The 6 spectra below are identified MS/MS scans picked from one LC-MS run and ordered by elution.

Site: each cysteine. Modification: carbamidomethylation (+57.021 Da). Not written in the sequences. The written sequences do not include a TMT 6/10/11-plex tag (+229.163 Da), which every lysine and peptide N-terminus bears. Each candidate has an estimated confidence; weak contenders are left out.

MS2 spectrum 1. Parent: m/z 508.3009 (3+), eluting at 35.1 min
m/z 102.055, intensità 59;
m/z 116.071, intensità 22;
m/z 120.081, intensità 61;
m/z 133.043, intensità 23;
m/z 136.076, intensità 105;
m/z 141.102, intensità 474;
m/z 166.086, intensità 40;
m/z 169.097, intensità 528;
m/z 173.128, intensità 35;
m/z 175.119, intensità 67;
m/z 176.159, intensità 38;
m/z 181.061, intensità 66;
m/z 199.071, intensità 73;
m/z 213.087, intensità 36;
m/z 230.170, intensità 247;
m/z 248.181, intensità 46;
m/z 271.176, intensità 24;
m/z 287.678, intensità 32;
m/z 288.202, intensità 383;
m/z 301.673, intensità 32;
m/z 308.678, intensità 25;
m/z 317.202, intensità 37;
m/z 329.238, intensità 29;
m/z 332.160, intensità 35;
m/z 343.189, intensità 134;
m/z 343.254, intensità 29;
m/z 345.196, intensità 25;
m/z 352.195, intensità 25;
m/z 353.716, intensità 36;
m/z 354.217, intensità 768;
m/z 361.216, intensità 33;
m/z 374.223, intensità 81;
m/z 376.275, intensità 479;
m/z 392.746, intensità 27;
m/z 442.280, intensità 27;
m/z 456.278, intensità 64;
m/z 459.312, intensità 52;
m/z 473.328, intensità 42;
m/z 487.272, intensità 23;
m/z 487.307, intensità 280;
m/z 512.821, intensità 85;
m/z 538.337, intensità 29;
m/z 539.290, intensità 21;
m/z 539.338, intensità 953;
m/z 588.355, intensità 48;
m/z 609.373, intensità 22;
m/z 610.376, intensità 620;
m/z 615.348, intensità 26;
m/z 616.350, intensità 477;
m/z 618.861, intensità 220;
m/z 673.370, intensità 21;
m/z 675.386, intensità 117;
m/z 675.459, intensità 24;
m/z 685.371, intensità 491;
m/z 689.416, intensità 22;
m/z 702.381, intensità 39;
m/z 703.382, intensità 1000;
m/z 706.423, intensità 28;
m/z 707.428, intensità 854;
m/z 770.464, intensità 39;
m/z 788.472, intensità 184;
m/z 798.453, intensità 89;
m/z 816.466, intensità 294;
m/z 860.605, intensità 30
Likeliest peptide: SGLESLPAYK
Confidence in the match: firm
Bond coverage: 9 of 9
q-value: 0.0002
Precursor neutral mass: 1521.881 Da
Fragment annotation:
m/z 102.055, intensità 59 = immonium E;
m/z 116.071, intensità 22 = ?;
m/z 120.081, intensità 61 = ?;
m/z 133.043, intensità 23 = ?;
m/z 136.076, intensità 105 = immonium Y;
m/z 141.102, intensità 474 = PA-CO internal;
m/z 166.086, intensità 40 = ?;
m/z 169.097, intensità 528 = PA internal;
m/z 173.128, intensità 35 = ?;
m/z 175.119, intensità 67 = ?;
m/z 176.159, intensità 38 = ?;
m/z 181.061, intensità 66 = ?;
m/z 199.071, intensità 73 = ?;
m/z 213.087, intensità 36 = ?;
m/z 230.170, intensità 247 = intact tag;
m/z 248.181, intensità 46 = ?;
m/z 271.176, intensità 24 = ?;
m/z 287.678, intensità 32 = ?;
m/z 288.202, intensità 383 = ?;
m/z 301.673, intensità 32 = ?;
m/z 308.678, intensità 25 = ?;
m/z 317.202, intensità 37 = b1;
m/z 329.238, intensità 29 = ?;
m/z 332.160, intensità 35 = PAY internal;
m/z 343.189, intensità 134 = ?;
m/z 343.254, intensità 29 = ?;
m/z 345.196, intensità 25 = ?;
m/z 352.195, intensità 25 = ?;
m/z 353.716, intensità 36 = ?;
m/z 354.217, intensità 768 = y4^2;
m/z 361.216, intensità 33 = ?;
m/z 374.223, intensità 81 = b2;
m/z 376.275, intensità 479 = y1;
m/z 392.746, intensità 27 = ?;
m/z 442.280, intensità 27 = ?;
m/z 456.278, intensità 64 = ?;
m/z 459.312, intensità 52 = a3;
m/z 473.328, intensità 42 = ?;
m/z 487.272, intensità 23 = ?;
m/z 487.307, intensità 280 = b3;
m/z 512.821, intensità 85 = ?;
m/z 538.337, intensità 29 = ?;
m/z 539.290, intensità 21 = ?;
m/z 539.338, intensità 953 = y2;
m/z 588.355, intensità 48 = a4;
m/z 609.373, intensità 22 = ?;
m/z 610.376, intensità 620 = y3;
m/z 615.348, intensità 26 = ?;
m/z 616.350, intensità 477 = b4;
m/z 618.861, intensità 220 = ?;
m/z 673.370, intensità 21 = ?;
m/z 675.386, intensità 117 = a5;
m/z 675.459, intensità 24 = ?;
m/z 685.371, intensità 491 = b5-H2O;
m/z 689.416, intensità 22 = y4-H2O;
m/z 702.381, intensità 39 = ?;
m/z 703.382, intensità 1000 = b5;
m/z 706.423, intensità 28 = ?;
m/z 707.428, intensità 854 = y4;
m/z 770.464, intensità 39 = ?;
m/z 788.472, intensità 184 = a6;
m/z 798.453, intensità 89 = b6-H2O;
m/z 816.466, intensità 294 = b6;
m/z 860.605, intensità 30 = ?

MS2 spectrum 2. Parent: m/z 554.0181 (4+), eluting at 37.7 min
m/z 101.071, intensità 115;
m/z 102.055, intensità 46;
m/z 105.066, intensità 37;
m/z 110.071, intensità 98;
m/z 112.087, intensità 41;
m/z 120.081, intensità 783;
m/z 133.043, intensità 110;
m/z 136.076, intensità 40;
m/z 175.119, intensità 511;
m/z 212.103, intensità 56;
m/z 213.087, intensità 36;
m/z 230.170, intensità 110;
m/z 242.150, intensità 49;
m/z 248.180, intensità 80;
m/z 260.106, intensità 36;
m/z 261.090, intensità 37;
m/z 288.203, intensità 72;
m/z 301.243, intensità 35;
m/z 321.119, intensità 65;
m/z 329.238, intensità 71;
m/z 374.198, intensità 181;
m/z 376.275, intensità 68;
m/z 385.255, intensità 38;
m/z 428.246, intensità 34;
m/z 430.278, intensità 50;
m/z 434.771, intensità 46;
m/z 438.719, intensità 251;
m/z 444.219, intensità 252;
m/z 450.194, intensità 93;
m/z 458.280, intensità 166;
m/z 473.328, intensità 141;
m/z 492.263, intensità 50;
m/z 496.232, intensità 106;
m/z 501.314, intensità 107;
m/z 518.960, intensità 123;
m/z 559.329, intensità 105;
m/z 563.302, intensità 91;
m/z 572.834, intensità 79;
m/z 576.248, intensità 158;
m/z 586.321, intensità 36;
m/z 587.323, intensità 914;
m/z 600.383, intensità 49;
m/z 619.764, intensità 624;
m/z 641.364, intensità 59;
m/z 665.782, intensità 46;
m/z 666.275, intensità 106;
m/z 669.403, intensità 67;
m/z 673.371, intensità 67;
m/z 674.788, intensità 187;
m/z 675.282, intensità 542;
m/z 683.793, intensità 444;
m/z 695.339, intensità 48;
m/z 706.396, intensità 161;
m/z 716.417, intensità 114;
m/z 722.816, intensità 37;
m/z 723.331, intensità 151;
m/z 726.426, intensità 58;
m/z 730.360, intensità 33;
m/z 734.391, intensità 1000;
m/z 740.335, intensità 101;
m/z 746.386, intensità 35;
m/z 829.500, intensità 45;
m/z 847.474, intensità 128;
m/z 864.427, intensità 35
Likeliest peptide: VEEFIQSCDEFRPGDR
Confidence in the match: firm
Bond coverage: 12 of 15
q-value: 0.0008
From protein: Pyruvate kinase (pyk, A0A6P1ZEY1)
Precursor neutral mass: 2212.043 Da
Fragment annotation:
m/z 101.071, intensità 115 = immonium Q;
m/z 102.055, intensità 46 = immonium E;
m/z 105.066, intensità 37 = ?;
m/z 110.071, intensità 98 = ?;
m/z 112.087, intensità 41 = immonium R-NH3;
m/z 120.081, intensità 783 = immonium F;
m/z 133.043, intensità 110 = immonium C(cam);
m/z 136.076, intensità 40 = ?;
m/z 175.119, intensità 511 = y1;
m/z 212.103, intensità 56 = ?;
m/z 213.087, intensità 36 = ?;
m/z 230.170, intensità 110 = intact tag;
m/z 242.150, intensità 49 = IQ internal;
m/z 248.180, intensità 80 = ?;
m/z 260.106, intensità 36 = ?;
m/z 261.090, intensità 37 = ?;
m/z 288.203, intensità 72 = ?;
m/z 301.243, intensità 35 = a1;
m/z 321.119, intensità 65 = ?;
m/z 329.238, intensità 71 = b1;
m/z 374.198, intensità 181 = y6^2;
m/z 376.275, intensità 68 = ?;
m/z 385.255, intensità 38 = ?;
m/z 428.246, intensità 34 = ?;
m/z 430.278, intensità 50 = ?;
m/z 434.771, intensità 46 = ?;
m/z 438.719, intensità 251 = y7^2;
m/z 444.219, intensità 252 = y4;
m/z 450.194, intensità 93 = ?;
m/z 458.280, intensità 166 = b2;
m/z 473.328, intensità 141 = ?;
m/z 492.263, intensità 50 = ?;
m/z 496.232, intensità 106 = y8^2;
m/z 501.314, intensità 107 = ?;
m/z 518.960, intensità 123 = ?;
m/z 559.329, intensità 105 = a3;
m/z 563.302, intensità 91 = ?;
m/z 572.834, intensità 79 = ?;
m/z 576.248, intensità 158 = y9^2;
m/z 586.321, intensità 36 = ?;
m/z 587.323, intensità 914 = b3;
m/z 600.383, intensità 49 = ?;
m/z 619.764, intensità 624 = y10^2;
m/z 641.364, intensità 59 = ?;
m/z 665.782, intensità 46 = ?;
m/z 666.275, intensità 106 = ?;
m/z 669.403, intensità 67 = ?;
m/z 673.371, intensità 67 = ?;
m/z 674.788, intensità 187 = y11-H2O^2;
m/z 675.282, intensità 542 = y11-NH3^2;
m/z 683.793, intensità 444 = y11^2;
m/z 695.339, intensità 48 = ?;
m/z 706.396, intensità 161 = a4;
m/z 716.417, intensità 114 = ?;
m/z 722.816, intensità 37 = ?;
m/z 723.331, intensità 151 = ?;
m/z 726.426, intensità 58 = ?;
m/z 730.360, intensità 33 = y6-NH3;
m/z 734.391, intensità 1000 = b4;
m/z 740.335, intensità 101 = y12^2;
m/z 746.386, intensità 35 = ?;
m/z 829.500, intensità 45 = ?;
m/z 847.474, intensità 128 = b5;
m/z 864.427, intensità 35 = ?

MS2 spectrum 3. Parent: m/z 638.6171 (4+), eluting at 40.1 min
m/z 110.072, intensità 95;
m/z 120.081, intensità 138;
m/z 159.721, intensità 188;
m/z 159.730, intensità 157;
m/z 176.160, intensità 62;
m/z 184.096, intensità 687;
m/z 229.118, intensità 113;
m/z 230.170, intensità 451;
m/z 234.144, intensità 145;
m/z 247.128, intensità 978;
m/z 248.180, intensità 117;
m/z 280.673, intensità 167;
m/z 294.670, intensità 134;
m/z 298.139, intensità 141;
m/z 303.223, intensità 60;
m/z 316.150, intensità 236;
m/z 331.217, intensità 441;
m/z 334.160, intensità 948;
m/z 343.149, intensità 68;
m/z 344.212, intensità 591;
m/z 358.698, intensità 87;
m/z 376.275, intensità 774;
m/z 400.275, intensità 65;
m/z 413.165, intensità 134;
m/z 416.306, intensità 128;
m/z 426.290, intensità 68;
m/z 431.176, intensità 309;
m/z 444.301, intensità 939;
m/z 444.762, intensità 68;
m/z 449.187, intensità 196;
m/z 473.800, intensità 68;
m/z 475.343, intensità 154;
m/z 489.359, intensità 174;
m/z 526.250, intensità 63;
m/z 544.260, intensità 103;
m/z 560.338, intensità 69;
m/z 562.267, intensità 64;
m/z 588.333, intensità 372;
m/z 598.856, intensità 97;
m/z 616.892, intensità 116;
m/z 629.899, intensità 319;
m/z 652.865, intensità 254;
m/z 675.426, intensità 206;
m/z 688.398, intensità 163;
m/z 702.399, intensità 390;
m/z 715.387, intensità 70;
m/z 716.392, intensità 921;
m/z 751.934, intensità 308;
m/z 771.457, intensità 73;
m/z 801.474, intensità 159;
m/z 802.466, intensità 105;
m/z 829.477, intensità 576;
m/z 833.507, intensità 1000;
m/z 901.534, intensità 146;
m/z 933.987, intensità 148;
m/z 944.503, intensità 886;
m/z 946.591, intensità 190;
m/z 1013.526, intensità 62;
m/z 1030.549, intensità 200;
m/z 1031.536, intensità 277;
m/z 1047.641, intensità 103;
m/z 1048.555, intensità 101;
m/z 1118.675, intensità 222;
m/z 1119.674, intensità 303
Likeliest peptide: ADKDVPYGVVVGAM(+15.99)GEIK
Confidence in the match: good
Bond coverage: 8 of 17
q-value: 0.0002
Precursor neutral mass: 2550.439 Da
Fragment annotation:
m/z 110.072, intensità 95 = ?;
m/z 120.081, intensità 138 = ?;
m/z 159.721, intensità 188 = ?;
m/z 159.730, intensità 157 = ?;
m/z 176.160, intensità 62 = ?;
m/z 184.096, intensità 687 = ?;
m/z 229.118, intensità 113 = ?;
m/z 230.170, intensità 451 = intact tag;
m/z 234.144, intensità 145 = ?;
m/z 247.128, intensità 978 = ?;
m/z 248.180, intensità 117 = ?;
m/z 280.673, intensità 167 = ?;
m/z 294.670, intensità 134 = ?;
m/z 298.139, intensità 141 = ?;
m/z 303.223, intensità 60 = ?;
m/z 316.150, intensità 236 = ?;
m/z 331.217, intensità 441 = ?;
m/z 334.160, intensità 948 = ?;
m/z 343.149, intensità 68 = ?;
m/z 344.212, intensità 591 = ?;
m/z 358.698, intensità 87 = ?;
m/z 376.275, intensità 774 = y1;
m/z 400.275, intensità 65 = ?;
m/z 413.165, intensità 134 = ?;
m/z 416.306, intensità 128 = ?;
m/z 426.290, intensità 68 = ?;
m/z 431.176, intensità 309 = ?;
m/z 444.301, intensità 939 = ?;
m/z 444.762, intensità 68 = b4^2;
m/z 449.187, intensità 196 = ?;
m/z 473.800, intensità 68 = ?;
m/z 475.343, intensità 154 = ?;
m/z 489.359, intensità 174 = y2;
m/z 526.250, intensità 63 = ?;
m/z 544.260, intensità 103 = ?;
m/z 560.338, intensità 69 = ?;
m/z 562.267, intensità 64 = ?;
m/z 588.333, intensità 372 = ?;
m/z 598.856, intensità 97 = ?;
m/z 616.892, intensità 116 = ?;
m/z 629.899, intensità 319 = ?;
m/z 652.865, intensità 254 = b8^2;
m/z 675.426, intensità 206 = y4;
m/z 688.398, intensità 163 = ?;
m/z 702.399, intensità 390 = b9^2;
m/z 715.387, intensità 70 = ?;
m/z 716.392, intensità 921 = ?;
m/z 751.934, intensità 308 = b10^2;
m/z 771.457, intensità 73 = ?;
m/z 801.474, intensità 159 = b11^2;
m/z 802.466, intensità 105 = ?;
m/z 829.477, intensità 576 = ?;
m/z 833.507, intensità 1000 = ?;
m/z 901.534, intensità 146 = ?;
m/z 933.987, intensità 148 = ?;
m/z 944.503, intensità 886 = ?;
m/z 946.591, intensità 190 = ?;
m/z 1013.526, intensità 62 = ?;
m/z 1030.549, intensità 200 = ?;
m/z 1031.536, intensità 277 = ?;
m/z 1047.641, intensità 103 = ?;
m/z 1048.555, intensità 101 = ?;
m/z 1118.675, intensità 222 = ?;
m/z 1119.674, intensità 303 = ?

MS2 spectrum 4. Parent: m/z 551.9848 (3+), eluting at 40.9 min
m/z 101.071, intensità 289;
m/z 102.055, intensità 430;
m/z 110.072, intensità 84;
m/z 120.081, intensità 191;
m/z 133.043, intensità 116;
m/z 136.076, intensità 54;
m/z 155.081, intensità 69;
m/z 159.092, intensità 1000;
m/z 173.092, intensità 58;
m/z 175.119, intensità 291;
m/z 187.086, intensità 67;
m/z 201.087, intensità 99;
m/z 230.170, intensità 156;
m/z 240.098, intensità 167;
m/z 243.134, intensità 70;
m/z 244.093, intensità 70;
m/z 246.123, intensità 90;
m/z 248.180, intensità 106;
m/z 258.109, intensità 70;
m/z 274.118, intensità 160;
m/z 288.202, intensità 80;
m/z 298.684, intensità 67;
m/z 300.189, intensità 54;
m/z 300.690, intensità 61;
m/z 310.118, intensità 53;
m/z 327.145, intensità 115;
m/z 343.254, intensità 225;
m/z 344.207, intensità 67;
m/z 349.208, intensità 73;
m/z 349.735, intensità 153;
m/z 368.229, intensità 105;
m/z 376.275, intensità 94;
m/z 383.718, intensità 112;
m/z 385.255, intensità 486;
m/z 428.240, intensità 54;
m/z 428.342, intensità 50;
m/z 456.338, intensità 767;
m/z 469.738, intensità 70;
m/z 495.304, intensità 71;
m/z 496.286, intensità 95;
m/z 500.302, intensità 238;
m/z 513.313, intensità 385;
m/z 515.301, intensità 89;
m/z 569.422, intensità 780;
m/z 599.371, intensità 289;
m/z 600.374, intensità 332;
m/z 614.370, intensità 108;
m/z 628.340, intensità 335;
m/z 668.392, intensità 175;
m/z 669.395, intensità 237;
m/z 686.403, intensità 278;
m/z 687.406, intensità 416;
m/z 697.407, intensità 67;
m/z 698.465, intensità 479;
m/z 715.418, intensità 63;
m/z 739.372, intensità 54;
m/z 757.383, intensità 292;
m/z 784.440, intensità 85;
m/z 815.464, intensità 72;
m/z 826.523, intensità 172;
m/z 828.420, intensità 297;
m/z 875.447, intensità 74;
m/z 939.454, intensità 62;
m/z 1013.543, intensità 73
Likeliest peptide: LILEQAEDQPLR
Confidence in the match: firm
Bond coverage: 11 of 11
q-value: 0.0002
Precursor neutral mass: 1652.933 Da
Fragment annotation:
m/z 101.071, intensità 289 = immonium Q;
m/z 102.055, intensità 430 = immonium E;
m/z 110.072, intensità 84 = ?;
m/z 120.081, intensità 191 = ?;
m/z 133.043, intensità 116 = ?;
m/z 136.076, intensità 54 = ?;
m/z 155.081, intensità 69 = ?;
m/z 159.092, intensità 1000 = ?;
m/z 173.092, intensità 58 = AE-CO internal;
m/z 175.119, intensità 291 = y1;
m/z 187.086, intensità 67 = ?;
m/z 201.087, intensità 99 = AE internal;
m/z 230.170, intensità 156 = intact tag;
m/z 240.098, intensità 167 = EQ-H2O internal;
m/z 243.134, intensità 70 = LE internal;
m/z 244.093, intensità 70 = DQ internal;
m/z 246.123, intensità 90 = ?;
m/z 248.180, intensità 106 = ?;
m/z 258.109, intensità 70 = EQ internal;
m/z 274.118, intensità 160 = ?;
m/z 288.202, intensità 80 = y2;
m/z 298.684, intensità 67 = ?;
m/z 300.189, intensità 54 = ?;
m/z 300.690, intensità 61 = ?;
m/z 310.118, intensità 53 = ?;
m/z 327.145, intensità 115 = ?;
m/z 343.254, intensità 225 = b1;
m/z 344.207, intensità 67 = ?;
m/z 349.208, intensità 73 = ?;
m/z 349.735, intensità 153 = ?;
m/z 368.229, intensità 105 = y3-NH3;
m/z 376.275, intensità 94 = ?;
m/z 383.718, intensità 112 = ?;
m/z 385.255, intensità 486 = y3;
m/z 428.240, intensità 54 = ?;
m/z 428.342, intensità 50 = a2;
m/z 456.338, intensità 767 = b2;
m/z 469.738, intensità 70 = y8-H2O^2;
m/z 495.304, intensità 71 = y4-H2O;
m/z 496.286, intensità 95 = y4-NH3;
m/z 500.302, intensità 238 = ?;
m/z 513.313, intensità 385 = y4;
m/z 515.301, intensità 89 = ?;
m/z 569.422, intensità 780 = b3;
m/z 599.371, intensità 289 = ?;
m/z 600.374, intensità 332 = ?;
m/z 614.370, intensità 108 = ?;
m/z 628.340, intensità 335 = y5;
m/z 668.392, intensità 175 = ?;
m/z 669.395, intensità 237 = ?;
m/z 686.403, intensità 278 = ?;
m/z 687.406, intensità 416 = ?;
m/z 697.407, intensità 67 = ?;
m/z 698.465, intensità 479 = b4;
m/z 715.418, intensità 63 = ?;
m/z 739.372, intensità 54 = y6-H2O;
m/z 757.383, intensità 292 = y6;
m/z 784.440, intensità 85 = ?;
m/z 815.464, intensità 72 = ?;
m/z 826.523, intensità 172 = b5;
m/z 828.420, intensità 297 = y7;
m/z 875.447, intensità 74 = ?;
m/z 939.454, intensità 62 = y8-NH3;
m/z 1013.543, intensità 73 = ?

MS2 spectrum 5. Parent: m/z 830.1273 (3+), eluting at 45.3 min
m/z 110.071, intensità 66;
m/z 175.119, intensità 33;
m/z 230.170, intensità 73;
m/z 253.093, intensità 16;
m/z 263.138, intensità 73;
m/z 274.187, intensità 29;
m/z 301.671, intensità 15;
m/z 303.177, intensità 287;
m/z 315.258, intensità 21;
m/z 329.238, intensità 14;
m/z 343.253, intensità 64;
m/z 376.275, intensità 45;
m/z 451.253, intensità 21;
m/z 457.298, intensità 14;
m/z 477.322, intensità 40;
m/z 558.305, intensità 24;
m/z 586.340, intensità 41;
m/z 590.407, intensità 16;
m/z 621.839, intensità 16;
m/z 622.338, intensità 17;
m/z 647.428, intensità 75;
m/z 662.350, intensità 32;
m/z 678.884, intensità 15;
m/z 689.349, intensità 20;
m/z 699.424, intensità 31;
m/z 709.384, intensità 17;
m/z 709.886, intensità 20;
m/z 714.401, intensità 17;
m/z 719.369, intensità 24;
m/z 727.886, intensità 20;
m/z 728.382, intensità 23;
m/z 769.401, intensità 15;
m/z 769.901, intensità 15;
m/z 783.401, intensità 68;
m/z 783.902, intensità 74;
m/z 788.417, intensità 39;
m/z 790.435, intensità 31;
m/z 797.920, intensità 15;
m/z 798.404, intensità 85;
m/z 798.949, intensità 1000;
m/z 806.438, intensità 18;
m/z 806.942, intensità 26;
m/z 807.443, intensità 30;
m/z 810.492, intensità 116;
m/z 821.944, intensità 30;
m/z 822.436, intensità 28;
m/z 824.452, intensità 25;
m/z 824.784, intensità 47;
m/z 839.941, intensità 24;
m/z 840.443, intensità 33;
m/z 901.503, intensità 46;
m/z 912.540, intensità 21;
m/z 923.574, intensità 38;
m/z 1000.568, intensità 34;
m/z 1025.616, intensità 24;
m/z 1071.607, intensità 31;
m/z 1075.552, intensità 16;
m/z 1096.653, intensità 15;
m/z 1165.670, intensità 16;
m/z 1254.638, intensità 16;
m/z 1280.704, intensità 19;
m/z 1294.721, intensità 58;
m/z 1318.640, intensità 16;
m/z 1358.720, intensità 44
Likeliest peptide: NVDMVLVAHDNQIYGLTK
Confidence in the match: firm
Bond coverage: 15 of 17
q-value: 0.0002
Precursor neutral mass: 2487.360 Da
Fragment annotation:
m/z 110.071, intensità 66 = immonium H;
m/z 175.119, intensità 33 = ?;
m/z 230.170, intensità 73 = intact tag;
m/z 253.093, intensità 16 = ?;
m/z 263.138, intensità 73 = ?;
m/z 274.187, intensità 29 = ?;
m/z 301.671, intensità 15 = ?;
m/z 303.177, intensità 287 = ?;
m/z 315.258, intensità 21 = ?;
m/z 329.238, intensità 14 = ?;
m/z 343.253, intensità 64 = ?;
m/z 376.275, intensità 45 = y1;
m/z 451.253, intensità 21 = ?;
m/z 457.298, intensità 14 = ?;
m/z 477.322, intensità 40 = y2;
m/z 558.305, intensità 24 = b3;
m/z 586.340, intensità 41 = ?;
m/z 590.407, intensità 16 = y3;
m/z 621.839, intensità 16 = ?;
m/z 622.338, intensità 17 = ?;
m/z 647.428, intensità 75 = y4;
m/z 662.350, intensità 32 = b10^2;
m/z 678.884, intensità 15 = ?;
m/z 689.349, intensità 20 = b4;
m/z 699.424, intensità 31 = ?;
m/z 709.384, intensità 17 = y10^2;
m/z 709.886, intensità 20 = y10^2 13C;
m/z 714.401, intensità 17 = ?;
m/z 719.369, intensità 24 = b11^2;
m/z 727.886, intensità 20 = ?;
m/z 728.382, intensità 23 = ?;
m/z 769.401, intensità 15 = ?;
m/z 769.901, intensità 15 = ?;
m/z 783.401, intensità 68 = b12^2;
m/z 783.902, intensità 74 = b12^2 13C;
m/z 788.417, intensità 39 = b5;
m/z 790.435, intensità 31 = ?;
m/z 797.920, intensità 15 = ?;
m/z 798.404, intensità 85 = ?;
m/z 798.949, intensità 1000 = ?;
m/z 806.438, intensità 18 = ?;
m/z 806.942, intensità 26 = ?;
m/z 807.443, intensità 30 = ?;
m/z 810.492, intensità 116 = y5;
m/z 821.944, intensità 30 = ?;
m/z 822.436, intensità 28 = ?;
m/z 824.452, intensità 25 = precursor-NH3^3;
m/z 824.784, intensità 47 = precursor-NH3^3 13C;
m/z 839.941, intensità 24 = b13^2;
m/z 840.443, intensità 33 = b13^2 13C;
m/z 901.503, intensità 46 = b6;
m/z 912.540, intensità 21 = ?;
m/z 923.574, intensità 38 = y6;
m/z 1000.568, intensità 34 = b7;
m/z 1025.616, intensità 24 = ?;
m/z 1071.607, intensità 31 = b8;
m/z 1075.552, intensità 16 = ?;
m/z 1096.653, intensità 15 = ?;
m/z 1165.670, intensità 16 = y8;
m/z 1254.638, intensità 16 = ?;
m/z 1280.704, intensità 19 = y9;
m/z 1294.721, intensità 58 = ?;
m/z 1318.640, intensità 16 = ?;
m/z 1358.720, intensità 44 = ?
Probably co-isolated: INELVNLAM(+15.99)DQR, charge 2, m/z 830.95; its peaks: y1 = 175.119, y2 = 303.177, b2 = 457.298, b3 = 586.340, b4 = 699.424, b7 = 1025.616, y9 = 1075.552, b8 = 1096.653, y11 = 1318.640, b10 = 1358.720

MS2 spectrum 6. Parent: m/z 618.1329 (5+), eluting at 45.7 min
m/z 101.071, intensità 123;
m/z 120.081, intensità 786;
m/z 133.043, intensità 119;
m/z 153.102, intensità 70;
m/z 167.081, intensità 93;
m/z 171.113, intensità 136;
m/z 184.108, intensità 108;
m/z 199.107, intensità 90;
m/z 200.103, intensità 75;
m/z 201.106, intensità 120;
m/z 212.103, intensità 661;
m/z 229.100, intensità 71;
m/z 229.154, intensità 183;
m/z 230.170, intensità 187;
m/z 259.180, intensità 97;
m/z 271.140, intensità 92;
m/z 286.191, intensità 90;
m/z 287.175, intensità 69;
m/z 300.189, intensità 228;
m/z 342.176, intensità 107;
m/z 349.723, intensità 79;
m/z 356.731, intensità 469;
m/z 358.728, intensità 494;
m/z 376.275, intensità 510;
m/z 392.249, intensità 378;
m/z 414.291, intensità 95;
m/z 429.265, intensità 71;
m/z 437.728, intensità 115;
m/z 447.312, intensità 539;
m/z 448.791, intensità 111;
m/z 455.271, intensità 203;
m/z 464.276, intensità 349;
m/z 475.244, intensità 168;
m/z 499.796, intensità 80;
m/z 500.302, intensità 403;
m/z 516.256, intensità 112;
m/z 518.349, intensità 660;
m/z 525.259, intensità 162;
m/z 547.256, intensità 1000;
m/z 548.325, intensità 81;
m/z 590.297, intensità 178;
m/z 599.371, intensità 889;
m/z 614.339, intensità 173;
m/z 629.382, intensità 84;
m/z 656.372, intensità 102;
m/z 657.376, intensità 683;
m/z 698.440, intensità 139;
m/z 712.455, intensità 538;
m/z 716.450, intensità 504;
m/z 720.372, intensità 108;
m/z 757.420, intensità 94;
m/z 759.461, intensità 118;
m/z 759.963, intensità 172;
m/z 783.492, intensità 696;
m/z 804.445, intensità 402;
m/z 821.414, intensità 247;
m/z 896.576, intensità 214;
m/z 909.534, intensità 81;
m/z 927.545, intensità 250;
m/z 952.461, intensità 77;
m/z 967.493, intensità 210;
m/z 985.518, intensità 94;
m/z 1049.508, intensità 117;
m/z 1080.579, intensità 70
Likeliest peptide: AQAVIAIGNCACFGGVQAAAPNPTAAK
Confidence in the match: good
Bond coverage: 12 of 26
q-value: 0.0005
From protein: cytochrome-c3 hydrogenase (DQK91_07030, A0A6P1ZIM3)
Precursor neutral mass: 3085.628 Da
Fragment annotation:
m/z 101.071, intensità 123 = immonium Q;
m/z 120.081, intensità 786 = immonium F;
m/z 133.043, intensità 119 = immonium C(cam);
m/z 153.102, intensità 70 = ?;
m/z 167.081, intensità 93 = ?;
m/z 171.113, intensità 136 = AV internal;
m/z 184.108, intensità 108 = PN-CO internal;
m/z 199.107, intensità 90 = PT internal;
m/z 200.103, intensità 75 = QA internal;
m/z 201.106, intensità 120 = ?;
m/z 212.103, intensità 661 = PN internal;
m/z 229.100, intensità 71 = ?;
m/z 229.154, intensità 183 = ?;
m/z 230.170, intensità 187 = intact tag;
m/z 259.180, intensità 97 = ?;
m/z 271.140, intensità 92 = QAA internal;
m/z 286.191, intensità 90 = ?;
m/z 287.175, intensità 69 = ?;
m/z 300.189, intensità 228 = ?;
m/z 342.176, intensità 107 = GGVQ internal;
m/z 349.723, intensità 79 = y5-H2O^2;
m/z 356.731, intensità 469 = ?;
m/z 358.728, intensità 494 = y5^2;
m/z 376.275, intensità 510 = y1;
m/z 392.249, intensità 378 = ?;
m/z 414.291, intensità 95 = ?;
m/z 429.265, intensità 71 = b2;
m/z 437.728, intensità 115 = ?;
m/z 447.312, intensità 539 = y2;
m/z 448.791, intensità 111 = ?;
m/z 455.271, intensità 203 = y7-H2O^2;
m/z 464.276, intensità 349 = y7^2;
m/z 475.244, intensità 168 = ?;
m/z 499.796, intensità 80 = y8^2;
m/z 500.302, intensità 403 = b3;
m/z 516.256, intensità 112 = ?;
m/z 518.349, intensità 660 = y3;
m/z 525.259, intensità 162 = ?;
m/z 547.256, intensità 1000 = ?;
m/z 548.325, intensità 81 = ?;
m/z 590.297, intensità 178 = ?;
m/z 599.371, intensità 889 = b4;
m/z 614.339, intensità 173 = ?;
m/z 629.382, intensità 84 = ?;
m/z 656.372, intensità 102 = ?;
m/z 657.376, intensità 683 = ?;
m/z 698.440, intensità 139 = y5-H2O;
m/z 712.455, intensità 538 = b5;
m/z 716.450, intensità 504 = y5;
m/z 720.372, intensità 108 = ?;
m/z 757.420, intensità 94 = ?;
m/z 759.461, intensità 118 = ?;
m/z 759.963, intensità 172 = ?;
m/z 783.492, intensità 696 = b6;
m/z 804.445, intensità 402 = ?;
m/z 821.414, intensità 247 = ?;
m/z 896.576, intensità 214 = b7;
m/z 909.534, intensità 81 = y7-H2O;
m/z 927.545, intensità 250 = y7;
m/z 952.461, intensità 77 = ?;
m/z 967.493, intensità 210 = ?;
m/z 985.518, intensità 94 = ?;
m/z 1049.508, intensità 117 = ?;
m/z 1080.579, intensità 70 = ?

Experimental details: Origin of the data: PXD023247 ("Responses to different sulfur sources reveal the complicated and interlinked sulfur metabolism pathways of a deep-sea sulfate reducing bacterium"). Origin (species): Oceanidesulfovibrio marinus. The sample: run type: fraction series; strain: CS1; material: cells. Digestion was done with trypsin. Mass spectrometer: Q Exactive Plus. Fragmentation method: HCD.